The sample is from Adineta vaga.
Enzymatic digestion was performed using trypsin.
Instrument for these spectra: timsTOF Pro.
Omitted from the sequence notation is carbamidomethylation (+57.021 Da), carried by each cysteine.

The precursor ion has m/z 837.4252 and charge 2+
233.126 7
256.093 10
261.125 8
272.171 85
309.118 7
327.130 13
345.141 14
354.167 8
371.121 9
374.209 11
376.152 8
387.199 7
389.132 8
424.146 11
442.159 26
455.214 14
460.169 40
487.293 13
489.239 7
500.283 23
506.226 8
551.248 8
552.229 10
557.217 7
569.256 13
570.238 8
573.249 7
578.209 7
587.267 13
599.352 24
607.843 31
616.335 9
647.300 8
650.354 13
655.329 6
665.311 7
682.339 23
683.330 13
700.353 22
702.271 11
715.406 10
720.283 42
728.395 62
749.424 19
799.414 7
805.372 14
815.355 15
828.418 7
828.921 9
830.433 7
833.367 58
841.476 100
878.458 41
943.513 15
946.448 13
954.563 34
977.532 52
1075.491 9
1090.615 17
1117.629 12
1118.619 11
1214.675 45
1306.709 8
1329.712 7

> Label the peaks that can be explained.
- 272.171: y2
- 387.199: y3
- 500.283: y4
- 599.352: y5
- 728.395: y6
- 841.476: y7
- 954.563: y8
- 1117.629: y9
- 1214.675: y10
- 607.843: y10²⁺
- 1329.712: y11
- 345.141: b4
- 460.169: b5
- 557.217: b6
- 720.283: b7
- 833.367: b8
- 946.448: b9
- 1075.491: b10
- 327.130: b4-H2O
- 442.159: b5-H2O
- 702.271: b7-H2O
- 815.355: b8-H2O
- 805.372: a8
- 828.418: prec-H2O²⁺
- 233.126: internal PY-CO
- 261.125: internal PY
- 374.209: internal PYI
- 376.152: internal DPY
- 389.132: internal DGTD
- 487.293: internal PYII
- 616.335: internal PYIIE
- 715.406: internal PYIIEV
- 828.921: prec-H2O²⁺ isotope

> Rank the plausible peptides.
ADGTDPYIIEVLDPR
Confidence: very high

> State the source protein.
Uncharacterized protein (XAT740_LOCUS18395, A0A814P7E5, Adineta ricciae), residues 137 to 151.

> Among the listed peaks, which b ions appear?
b4, b5, b6, b7, b8, b9 and b10.